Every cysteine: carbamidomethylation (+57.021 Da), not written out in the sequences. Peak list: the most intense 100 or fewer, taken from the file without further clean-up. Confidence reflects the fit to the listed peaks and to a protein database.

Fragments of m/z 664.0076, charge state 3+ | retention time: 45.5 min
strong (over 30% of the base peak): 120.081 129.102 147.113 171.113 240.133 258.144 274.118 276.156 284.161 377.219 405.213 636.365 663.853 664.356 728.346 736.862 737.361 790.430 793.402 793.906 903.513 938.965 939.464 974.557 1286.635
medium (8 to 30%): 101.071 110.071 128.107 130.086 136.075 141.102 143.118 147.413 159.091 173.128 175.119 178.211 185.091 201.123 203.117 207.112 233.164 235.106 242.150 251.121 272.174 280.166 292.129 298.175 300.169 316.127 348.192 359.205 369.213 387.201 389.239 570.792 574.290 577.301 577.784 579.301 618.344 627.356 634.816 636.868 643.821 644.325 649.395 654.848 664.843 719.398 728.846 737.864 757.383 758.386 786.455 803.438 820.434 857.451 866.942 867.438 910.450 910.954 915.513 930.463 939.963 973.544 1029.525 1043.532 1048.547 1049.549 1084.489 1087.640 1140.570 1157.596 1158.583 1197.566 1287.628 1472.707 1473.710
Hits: {"IGSFIWEQDQHFLIEK": "99%"}
Modified residues: none
Formula: C94H136N22O26
Calculated monoisotopic mass: 1988.9996 Da
Precursor error: +0.7 ppm
Explained intensity: 59%
Cleavages seen: 13 of 15
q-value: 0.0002
Order not shown by the fragments: D9-Q10, F12-L13
Fragment matches: 147.113 [y1], 276.156 [y2], 389.239 [y3], 649.395 [y5], 786.455 [y6], 1029.525 [y8], 1157.596 [y9], 579.301 [y9^2], 1286.635 [y10], 643.821 [y10^2], 1472.707 [y11], 736.862 [y11^2], 793.402 [y12^2], 866.942 [y13^2], 910.450 [y14^2], 938.965 [y15^2], 171.113 [b2], 258.144 [b3], 405.213 [b4], 129.102 [y1-H2O], 130.086 [y1-NH3], 1140.570 [y9-NH3], 570.792 [y9-NH3^2], 634.816 [y10-H2O^2], 728.346 [y11-NH3^2], 930.463 [y15-NH3^2], 240.133 [b3-H2O], 387.201 [b4-H2O], 143.118 [a2], 377.219 [a4], 207.112 [int(SF-CO)], 235.106 [int(SF)], 272.174 [int(IW-CO)], 274.118 [int(GSF-H2O)], 292.129 [int(GSF)], 300.169 [int(IW)], 316.127 [int(WE)], 348.192 [int(SFI)], 101.071 [Q immonium], 110.071 [H immonium], 120.081 [F immonium], 159.091 [W immonium], 644.325 [y10^2 iso1], 728.846 [y11-NH3^2 iso1], 737.361 [y11^2 iso1], 737.864 [y11^2 iso2], 793.906 [y12^2 iso1], 867.438 [y13^2 iso1], 910.954 [y14^2 iso1], 939.464 [y15^2 iso1], 939.963 [y15^2 iso2], 1158.583 [y9 iso1], 1287.628 [y10 iso1], 1473.710 [y11 iso1]

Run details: Synthetic tryptic peptide pools, 1 h LC gradient, Orbitrap Fusion Lumos, DDA with HCD, ion trap CID, ETD fragmentation methods. Sample details: run type: standard; material: synthetic tryptic peptide pool. Acquired with HCD fragmentation. No biological sample was used; the peptides were synthesised.